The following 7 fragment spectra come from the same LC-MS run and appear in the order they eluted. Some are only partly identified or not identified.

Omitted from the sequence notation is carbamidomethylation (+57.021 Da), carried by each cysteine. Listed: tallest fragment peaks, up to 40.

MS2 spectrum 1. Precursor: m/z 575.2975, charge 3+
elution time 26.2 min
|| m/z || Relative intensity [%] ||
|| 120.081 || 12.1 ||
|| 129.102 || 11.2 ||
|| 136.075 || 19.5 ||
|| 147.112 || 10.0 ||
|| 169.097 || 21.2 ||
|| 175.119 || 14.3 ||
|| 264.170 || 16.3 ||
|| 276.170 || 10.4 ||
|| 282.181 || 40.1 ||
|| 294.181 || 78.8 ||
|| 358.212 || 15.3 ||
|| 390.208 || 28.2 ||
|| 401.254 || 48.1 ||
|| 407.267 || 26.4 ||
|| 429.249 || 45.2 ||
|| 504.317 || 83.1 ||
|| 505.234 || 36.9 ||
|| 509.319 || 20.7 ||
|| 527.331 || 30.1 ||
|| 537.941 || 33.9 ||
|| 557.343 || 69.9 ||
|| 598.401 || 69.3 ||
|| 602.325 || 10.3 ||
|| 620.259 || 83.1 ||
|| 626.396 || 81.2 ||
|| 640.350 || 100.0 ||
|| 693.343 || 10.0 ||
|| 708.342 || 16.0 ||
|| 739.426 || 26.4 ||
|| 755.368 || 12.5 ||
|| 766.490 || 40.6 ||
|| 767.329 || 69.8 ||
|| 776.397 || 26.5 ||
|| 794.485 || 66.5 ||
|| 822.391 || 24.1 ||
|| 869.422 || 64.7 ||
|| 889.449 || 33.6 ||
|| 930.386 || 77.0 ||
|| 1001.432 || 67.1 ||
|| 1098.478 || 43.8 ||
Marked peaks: 175.12 = y1 +R; 390.21 = y3 +SQ; 505.23 = y4 +D; 620.26 = y5 +N(deam); 767.33 = y6 +F; 930.39 = y7 +Y; 1001.43 = y8 +A; 1098.48 = y9 +P; 527.33 = b5; 264.17 = b5++; 626.40 = b6 +V; 794.49 = b8 +PA; 509.32 = b5-H2O; 598.40 = a6; 766.49 = a8; 169.10 = PA internal; 120.08 = immonium F; 136.08 = immonium Y
Candidate: RAVVTVPAYFN(deam)DSQR (confidence 0.99)
Elemental formula: C76H118N22O24
Cleavages seen: 9 of 14

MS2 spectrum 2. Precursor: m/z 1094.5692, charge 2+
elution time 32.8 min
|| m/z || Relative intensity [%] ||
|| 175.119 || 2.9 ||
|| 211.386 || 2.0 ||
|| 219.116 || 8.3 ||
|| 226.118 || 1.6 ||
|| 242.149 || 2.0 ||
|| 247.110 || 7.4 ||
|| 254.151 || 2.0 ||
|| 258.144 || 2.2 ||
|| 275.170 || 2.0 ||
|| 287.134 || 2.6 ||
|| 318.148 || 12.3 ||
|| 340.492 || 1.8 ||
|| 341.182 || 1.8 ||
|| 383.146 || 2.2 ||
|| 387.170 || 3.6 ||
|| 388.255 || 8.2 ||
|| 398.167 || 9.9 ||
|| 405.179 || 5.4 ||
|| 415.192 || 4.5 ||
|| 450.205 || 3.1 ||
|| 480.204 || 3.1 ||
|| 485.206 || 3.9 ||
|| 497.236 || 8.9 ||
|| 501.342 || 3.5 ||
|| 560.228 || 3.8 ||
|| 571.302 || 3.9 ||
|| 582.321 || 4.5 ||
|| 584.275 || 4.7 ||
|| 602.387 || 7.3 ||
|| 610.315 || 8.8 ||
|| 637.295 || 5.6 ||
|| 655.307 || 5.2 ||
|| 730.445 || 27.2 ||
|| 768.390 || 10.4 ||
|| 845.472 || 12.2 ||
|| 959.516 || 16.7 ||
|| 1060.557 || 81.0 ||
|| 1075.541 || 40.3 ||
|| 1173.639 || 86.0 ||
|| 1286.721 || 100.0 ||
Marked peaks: 275.17 = y2 +QK; 388.26 = y3 +L; 501.34 = y4 +I; 602.39 = y5 +T; 730.45 = y7 +GA; 845.47 = y8 +D; 959.52 = y9 +N; 1060.56 = y10 +T; 1173.64 = y11 +I; 1286.72 = y12 +I; 247.11 = b2 +M(ox)V; 318.15 = b3 +A; 405.18 = b4 +S; 258.14 = y2-NH3; 254.15 = b3-CH4SO; 341.18 = b4-CH4SO; 387.17 = b4-H2O; 219.12 = a2; 242.15 = LQ internal; 398.17 = PDGQ internal; 497.24 = PDGQV internal; 610.32 = PDGQVI internal
Candidate: M(ox)VASPDGQVIITNDGATILQK picked at isotope +1 (confidence 0.98)
Elemental formula: C93H159N25O33S
Cleavages seen: 13 of 20

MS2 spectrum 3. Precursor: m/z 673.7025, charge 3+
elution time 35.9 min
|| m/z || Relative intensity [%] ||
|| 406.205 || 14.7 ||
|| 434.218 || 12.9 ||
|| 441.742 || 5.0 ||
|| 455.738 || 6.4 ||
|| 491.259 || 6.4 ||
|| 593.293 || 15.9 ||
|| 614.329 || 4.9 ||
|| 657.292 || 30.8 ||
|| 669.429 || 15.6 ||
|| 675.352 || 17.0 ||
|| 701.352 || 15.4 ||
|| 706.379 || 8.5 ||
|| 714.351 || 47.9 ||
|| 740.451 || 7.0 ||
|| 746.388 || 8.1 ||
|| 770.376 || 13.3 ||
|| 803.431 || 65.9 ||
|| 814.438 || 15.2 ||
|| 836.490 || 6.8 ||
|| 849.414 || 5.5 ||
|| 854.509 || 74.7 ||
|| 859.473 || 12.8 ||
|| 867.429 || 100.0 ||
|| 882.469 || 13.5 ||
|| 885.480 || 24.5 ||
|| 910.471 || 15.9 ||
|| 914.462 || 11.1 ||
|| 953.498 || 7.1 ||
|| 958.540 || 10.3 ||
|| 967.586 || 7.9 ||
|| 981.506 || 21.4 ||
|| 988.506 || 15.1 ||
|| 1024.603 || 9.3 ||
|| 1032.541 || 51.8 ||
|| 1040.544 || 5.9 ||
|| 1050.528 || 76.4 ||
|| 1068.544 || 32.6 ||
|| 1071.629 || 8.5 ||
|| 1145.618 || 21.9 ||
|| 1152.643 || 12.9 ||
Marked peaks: 657.29 = y5; 770.38 = y6 +L; 867.43 = y7 +P; 434.22 = y7++; 669.43 = b7; 854.51 = b10 +AGG; 967.59 = b11 +I; 1024.60 = b12 +G; 593.29 = y5-CH4SO; 706.38 = y6-CH4SO; 803.43 = y7-CH4SO; 849.41 = y7-H2O; 988.51 = y9-CH4SO; 836.49 = b10-H2O
Candidate: KVTVLGAAGGIGQPLSM(ox)LM(diox)K (confidence 0.40) or something unlisted (confidence 0.60)

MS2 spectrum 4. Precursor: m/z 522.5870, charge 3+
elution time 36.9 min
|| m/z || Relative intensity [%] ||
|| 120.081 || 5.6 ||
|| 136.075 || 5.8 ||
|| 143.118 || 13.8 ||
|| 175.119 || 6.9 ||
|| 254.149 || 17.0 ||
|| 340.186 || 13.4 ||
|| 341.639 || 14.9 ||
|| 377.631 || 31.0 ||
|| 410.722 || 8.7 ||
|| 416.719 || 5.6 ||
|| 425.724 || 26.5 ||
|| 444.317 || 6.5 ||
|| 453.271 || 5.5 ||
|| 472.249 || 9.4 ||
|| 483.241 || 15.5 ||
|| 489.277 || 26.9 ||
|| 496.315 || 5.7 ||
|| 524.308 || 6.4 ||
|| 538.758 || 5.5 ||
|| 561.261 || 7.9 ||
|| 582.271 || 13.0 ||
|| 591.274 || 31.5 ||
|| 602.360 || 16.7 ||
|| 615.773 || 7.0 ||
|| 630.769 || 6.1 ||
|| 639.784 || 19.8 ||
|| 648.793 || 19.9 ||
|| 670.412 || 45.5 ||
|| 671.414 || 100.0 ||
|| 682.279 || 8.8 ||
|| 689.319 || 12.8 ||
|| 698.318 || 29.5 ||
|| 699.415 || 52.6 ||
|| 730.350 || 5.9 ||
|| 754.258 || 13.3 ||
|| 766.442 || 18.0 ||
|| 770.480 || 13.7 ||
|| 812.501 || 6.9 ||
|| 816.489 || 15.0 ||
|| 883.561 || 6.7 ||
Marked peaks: 175.12 = y1 +R; 489.28 = y4 +NIS; 602.36 = y5 +L; 699.42 = y6 +P; 812.50 = y7 +L; 483.24 = y8++ +D(ca); 591.27 = y10++ +SE; 648.79 = y11++ +D; 698.32 = y12++ +V; 472.25 = b5; 754.26 = b7 +ED(ca); 538.76 = y9-H2O++; 582.27 = y10-H2O++; 639.78 = y11-H2O++; 689.32 = y12-H2O++; 143.12 = a2
Candidate: GIVDSEDLPLNISR plus a calcium ion in place of two protons (+37.947 Da), site not determined (confidence 0.90)

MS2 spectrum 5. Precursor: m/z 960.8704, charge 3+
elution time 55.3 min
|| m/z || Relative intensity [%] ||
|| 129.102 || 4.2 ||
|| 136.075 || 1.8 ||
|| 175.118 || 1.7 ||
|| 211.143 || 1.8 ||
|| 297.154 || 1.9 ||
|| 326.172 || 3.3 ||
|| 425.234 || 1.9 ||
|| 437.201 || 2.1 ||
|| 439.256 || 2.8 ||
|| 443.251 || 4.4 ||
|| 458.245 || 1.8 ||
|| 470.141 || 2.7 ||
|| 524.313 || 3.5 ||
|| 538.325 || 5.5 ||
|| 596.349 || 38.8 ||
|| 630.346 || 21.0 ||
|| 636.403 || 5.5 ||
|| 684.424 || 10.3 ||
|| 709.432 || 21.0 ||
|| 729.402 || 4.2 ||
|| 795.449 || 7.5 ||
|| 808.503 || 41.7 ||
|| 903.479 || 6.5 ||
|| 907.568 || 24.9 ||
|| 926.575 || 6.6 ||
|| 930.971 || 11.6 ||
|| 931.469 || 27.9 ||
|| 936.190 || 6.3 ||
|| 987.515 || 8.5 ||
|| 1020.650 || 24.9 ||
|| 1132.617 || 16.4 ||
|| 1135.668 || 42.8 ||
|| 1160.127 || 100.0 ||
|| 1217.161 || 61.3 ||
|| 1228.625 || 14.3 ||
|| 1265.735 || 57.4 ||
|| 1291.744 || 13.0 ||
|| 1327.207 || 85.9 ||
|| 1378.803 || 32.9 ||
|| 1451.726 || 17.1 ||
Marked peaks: 175.12 = y1 +R; 596.35 = y6; 709.43 = y7 +I; 808.50 = y8 +V; 907.57 = y9 +V; 1020.65 = y10 +L; 1135.67 = y11 +D; 1378.80 = y14 +SGV; 1217.16 = y24++; 1327.21 = y26++ +GY; 930.97 = b18++; 987.52 = b19++ +L; 211.14 = b2-NH3; 297.15 = PQA internal; 136.08 = immonium Y
Candidate: VKGYLGPDQLPQALSGVDLVVIPAGVPR plus a sodium ion in place of a proton (+21.982 Da), site not determined (confidence 0.40) or something unlisted (confidence 0.60)

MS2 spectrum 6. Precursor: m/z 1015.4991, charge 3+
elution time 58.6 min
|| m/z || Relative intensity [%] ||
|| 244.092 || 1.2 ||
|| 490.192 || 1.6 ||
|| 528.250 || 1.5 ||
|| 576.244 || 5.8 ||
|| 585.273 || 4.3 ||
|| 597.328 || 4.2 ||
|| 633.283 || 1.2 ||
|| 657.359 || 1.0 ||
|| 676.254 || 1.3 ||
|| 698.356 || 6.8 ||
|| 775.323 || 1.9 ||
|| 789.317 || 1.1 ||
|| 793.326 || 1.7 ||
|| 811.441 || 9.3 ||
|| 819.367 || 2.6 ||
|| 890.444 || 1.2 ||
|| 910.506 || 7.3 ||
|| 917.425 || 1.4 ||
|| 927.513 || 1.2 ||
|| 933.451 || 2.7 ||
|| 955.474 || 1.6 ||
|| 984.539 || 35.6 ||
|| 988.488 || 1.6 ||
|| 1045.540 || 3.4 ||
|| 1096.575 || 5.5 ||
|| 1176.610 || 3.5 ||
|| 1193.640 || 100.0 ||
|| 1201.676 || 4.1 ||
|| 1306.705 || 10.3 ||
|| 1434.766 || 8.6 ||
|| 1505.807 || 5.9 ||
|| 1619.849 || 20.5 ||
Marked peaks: 528.25 = y4; 585.27 = y5 +G; 698.36 = y6 +L; 811.44 = y7 +I; 910.51 = y8 +V; 1096.58 = y9 +W; 1193.64 = y10 +P; 597.33 = y10++; 1306.71 = y11 +I; 1434.77 = y12 +Q; 1505.81 = y13 +A; 1619.85 = y14 +N; 244.09 = b3 +N(deam)GA; 793.33 = b8; 1176.61 = y10-NH3; 490.19 = b5-H2O; 676.25 = b7-H2O; 775.32 = b8-H2O
Candidate: N(deam)GAYTGEVSADM(ox)LVNAQIPWVILGHSER (confidence 0.85) or something unlisted (confidence 0.15)
Elemental formula: C133H206N36O44S
Cleavages seen: 13 of 27

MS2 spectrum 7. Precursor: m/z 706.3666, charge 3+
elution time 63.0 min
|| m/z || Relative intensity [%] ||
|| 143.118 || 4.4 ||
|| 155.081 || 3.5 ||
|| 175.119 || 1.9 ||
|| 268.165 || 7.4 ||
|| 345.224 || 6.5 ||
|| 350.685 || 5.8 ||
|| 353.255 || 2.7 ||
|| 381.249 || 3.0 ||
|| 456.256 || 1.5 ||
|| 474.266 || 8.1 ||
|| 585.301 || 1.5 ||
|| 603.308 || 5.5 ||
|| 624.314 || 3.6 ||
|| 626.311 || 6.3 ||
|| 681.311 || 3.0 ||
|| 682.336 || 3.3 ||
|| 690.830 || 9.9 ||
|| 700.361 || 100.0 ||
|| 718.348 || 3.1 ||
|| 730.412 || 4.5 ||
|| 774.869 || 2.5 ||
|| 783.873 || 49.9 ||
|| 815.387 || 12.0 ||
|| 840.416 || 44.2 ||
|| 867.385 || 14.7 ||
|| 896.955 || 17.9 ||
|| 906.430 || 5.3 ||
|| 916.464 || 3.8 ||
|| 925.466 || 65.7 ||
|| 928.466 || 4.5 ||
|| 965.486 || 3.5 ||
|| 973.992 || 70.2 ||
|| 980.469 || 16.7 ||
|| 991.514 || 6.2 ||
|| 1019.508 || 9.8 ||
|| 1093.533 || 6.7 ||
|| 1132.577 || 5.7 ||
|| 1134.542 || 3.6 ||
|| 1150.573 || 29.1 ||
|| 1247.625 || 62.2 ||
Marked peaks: no ion series assigned
Candidate: not identified

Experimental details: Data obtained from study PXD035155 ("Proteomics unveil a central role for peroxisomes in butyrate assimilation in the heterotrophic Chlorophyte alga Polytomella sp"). The analysed material came from Polytomella sp. SAG 198.80. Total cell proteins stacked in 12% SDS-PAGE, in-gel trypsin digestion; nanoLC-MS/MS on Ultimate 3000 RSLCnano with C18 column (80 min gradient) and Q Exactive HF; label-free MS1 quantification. The sample: strain: SAG 198.80; material: cells; medium: HBP medium with butyrate (1 gC/L); time: exponential growth phase. The peptides come from proteins digested with trypsin. The instrument in this experiment was Q Exactive HF.